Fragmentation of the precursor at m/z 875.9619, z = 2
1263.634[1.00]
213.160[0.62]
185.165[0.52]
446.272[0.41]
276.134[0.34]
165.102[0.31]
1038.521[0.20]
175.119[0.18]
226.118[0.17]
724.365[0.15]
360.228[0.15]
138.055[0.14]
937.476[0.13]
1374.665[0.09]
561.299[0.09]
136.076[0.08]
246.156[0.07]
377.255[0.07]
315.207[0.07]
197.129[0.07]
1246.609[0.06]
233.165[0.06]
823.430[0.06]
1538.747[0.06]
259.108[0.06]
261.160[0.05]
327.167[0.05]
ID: VLFQPQTNVYDSLAR
Estimated confidence: 99%
Could also be: none in contention
Mods: none
Calculated mass: 1749.9050 Da
Precursor error: +2.4 ppm
Matched intensity: 86%
Bond coverage: 11 of 14
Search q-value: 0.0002
Precursor neutral mass: 1749.909 Da
Residues the ladder does not order: V1-L2, P5-Q6, S12-L13
Labelled peaks: 175.119 -> y1 +R, 246.156 -> y2 +A, 446.272 -> y4 +SL, 561.299 -> y5 +D, 724.365 -> y6 +Y, 823.430 -> y7 +V, 937.476 -> y8 +N, 1038.521 -> y9 +T, 1263.634 -> y11 +PQ, 1538.747 -> y13 +FQ, 213.160 -> b2 +VL, 360.228 -> b3 +F, 1246.609 -> y11-NH3, 1374.665 -> b12-H2O, 185.165 -> a2, 226.118 -> internal-QP, 233.165 -> internal-LF-CO, 261.160 -> internal-LF, 276.134 -> internal-FQ, 327.167 -> internal-PQT, 136.076 -> imm. Y

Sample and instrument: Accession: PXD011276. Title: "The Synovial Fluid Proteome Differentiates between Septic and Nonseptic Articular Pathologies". Sample source (organism): Equus caballus. Conditions of this sample: material: synovial fluid; health: osteoarthritis; extract: ProteoMiner low-abundance protein enrichment, on-bead tryptic digest. Enzyme: trypsin. Which instrument? Q Exactive.